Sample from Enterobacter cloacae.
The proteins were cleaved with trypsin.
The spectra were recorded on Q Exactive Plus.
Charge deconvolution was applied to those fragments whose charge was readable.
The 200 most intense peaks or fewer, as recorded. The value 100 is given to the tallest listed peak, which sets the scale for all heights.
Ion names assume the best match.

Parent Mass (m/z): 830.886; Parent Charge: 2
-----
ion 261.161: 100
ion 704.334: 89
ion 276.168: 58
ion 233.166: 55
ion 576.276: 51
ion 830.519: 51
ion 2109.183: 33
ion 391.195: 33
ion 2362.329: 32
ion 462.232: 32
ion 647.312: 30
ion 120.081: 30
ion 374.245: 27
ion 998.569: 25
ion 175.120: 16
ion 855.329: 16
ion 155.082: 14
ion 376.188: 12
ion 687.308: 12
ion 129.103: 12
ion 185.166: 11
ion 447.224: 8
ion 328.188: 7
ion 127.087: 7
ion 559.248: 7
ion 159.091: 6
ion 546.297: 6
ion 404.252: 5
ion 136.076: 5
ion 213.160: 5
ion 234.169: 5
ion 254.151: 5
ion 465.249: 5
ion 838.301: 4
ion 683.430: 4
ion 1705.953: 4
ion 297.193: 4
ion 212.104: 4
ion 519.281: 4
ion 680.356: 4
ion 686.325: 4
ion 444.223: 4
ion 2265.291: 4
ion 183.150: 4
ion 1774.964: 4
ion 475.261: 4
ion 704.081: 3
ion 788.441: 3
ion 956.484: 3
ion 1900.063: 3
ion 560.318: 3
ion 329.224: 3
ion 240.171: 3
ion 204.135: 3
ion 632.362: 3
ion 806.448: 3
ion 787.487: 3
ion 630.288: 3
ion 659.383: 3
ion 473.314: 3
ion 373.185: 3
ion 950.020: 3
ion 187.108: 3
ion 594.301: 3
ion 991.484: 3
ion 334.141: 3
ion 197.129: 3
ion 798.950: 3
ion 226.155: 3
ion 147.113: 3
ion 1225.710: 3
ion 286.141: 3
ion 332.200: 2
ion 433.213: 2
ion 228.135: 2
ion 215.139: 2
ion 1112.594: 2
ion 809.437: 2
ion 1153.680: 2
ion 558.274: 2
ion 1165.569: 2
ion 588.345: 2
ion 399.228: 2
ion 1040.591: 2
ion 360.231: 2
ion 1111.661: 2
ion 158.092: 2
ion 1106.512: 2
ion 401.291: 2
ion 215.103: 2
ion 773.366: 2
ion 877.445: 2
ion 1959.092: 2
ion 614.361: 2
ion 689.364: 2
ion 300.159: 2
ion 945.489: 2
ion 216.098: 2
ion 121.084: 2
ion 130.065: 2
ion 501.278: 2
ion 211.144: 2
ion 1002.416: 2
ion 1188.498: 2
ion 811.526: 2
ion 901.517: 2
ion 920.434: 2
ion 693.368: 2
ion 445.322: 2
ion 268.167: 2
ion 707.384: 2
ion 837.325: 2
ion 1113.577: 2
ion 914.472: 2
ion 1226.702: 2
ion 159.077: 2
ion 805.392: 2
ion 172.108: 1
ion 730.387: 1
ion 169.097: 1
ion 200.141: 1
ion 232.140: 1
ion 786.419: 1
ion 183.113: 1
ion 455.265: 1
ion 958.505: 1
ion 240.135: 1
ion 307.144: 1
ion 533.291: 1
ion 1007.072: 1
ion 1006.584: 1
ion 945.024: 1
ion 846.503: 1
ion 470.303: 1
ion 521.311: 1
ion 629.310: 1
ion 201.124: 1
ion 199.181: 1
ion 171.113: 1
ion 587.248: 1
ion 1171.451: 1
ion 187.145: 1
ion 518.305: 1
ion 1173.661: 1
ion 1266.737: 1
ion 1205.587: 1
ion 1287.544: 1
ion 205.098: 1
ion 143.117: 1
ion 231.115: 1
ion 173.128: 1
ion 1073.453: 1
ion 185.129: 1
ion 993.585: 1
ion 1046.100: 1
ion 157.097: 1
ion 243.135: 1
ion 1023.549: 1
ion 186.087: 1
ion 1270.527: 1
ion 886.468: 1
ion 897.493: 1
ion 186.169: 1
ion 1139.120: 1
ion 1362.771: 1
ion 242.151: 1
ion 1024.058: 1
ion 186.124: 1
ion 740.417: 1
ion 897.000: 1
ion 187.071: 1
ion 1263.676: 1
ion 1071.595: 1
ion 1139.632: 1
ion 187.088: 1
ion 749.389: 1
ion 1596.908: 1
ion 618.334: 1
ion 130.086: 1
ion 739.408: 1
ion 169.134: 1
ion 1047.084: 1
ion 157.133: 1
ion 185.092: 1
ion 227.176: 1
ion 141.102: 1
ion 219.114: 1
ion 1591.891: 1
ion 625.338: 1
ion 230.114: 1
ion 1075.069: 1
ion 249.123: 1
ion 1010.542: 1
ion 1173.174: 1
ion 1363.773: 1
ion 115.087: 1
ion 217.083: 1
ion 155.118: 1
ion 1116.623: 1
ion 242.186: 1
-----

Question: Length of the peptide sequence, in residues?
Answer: Number of residues: 15.

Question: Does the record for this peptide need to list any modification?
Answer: Yes. To be listed: trioxidation on C8.

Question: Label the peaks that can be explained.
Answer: 120.081: imm. F, 121.084: imm. F iso1, 158.092: y1-NH3, 159.077: DA-CO internal, 175.120: y1, 185.166: IV-CO internal, 186.087: AN internal, 186.169: IV-CO internal iso1, 187.071: DA internal, 187.108: VD-CO internal, 213.160: IV internal, 215.103: VD internal, 217.083: DT internal, 219.114: AF internal, 233.166: a2, 234.169: a2 iso1, 261.161: b2, 276.168: y2, 286.141: VDA internal, 328.188: IVD internal, 334.141: DAF internal, 360.231: FIV internal, 373.185: y3-H2O, 374.245: b3, 391.195: y3, 399.228: IVDA internal, 433.213: VDAF internal, 444.223: y4-H2O, 445.322: a4, 462.232: y4, 473.314: b4, 559.248: y5-NH3, 576.276: y5, 588.345: b5, 630.288: y6-NH3, 647.312: y6, 659.383: b6, 686.325: y7-H2O, 687.308: y7-NH3, 704.334: y7, 788.441: b7-H2O, 806.448: b7, 837.325: y8-H2O, 838.301: y8-NH3, 855.329: y8

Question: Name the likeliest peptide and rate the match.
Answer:
* LFIVDAFC[Trioxidation]GANADTR (0.90)

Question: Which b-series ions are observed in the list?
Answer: b2, b3, b4, b5, b6 and b7.

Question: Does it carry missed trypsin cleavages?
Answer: Missed cleavages: none.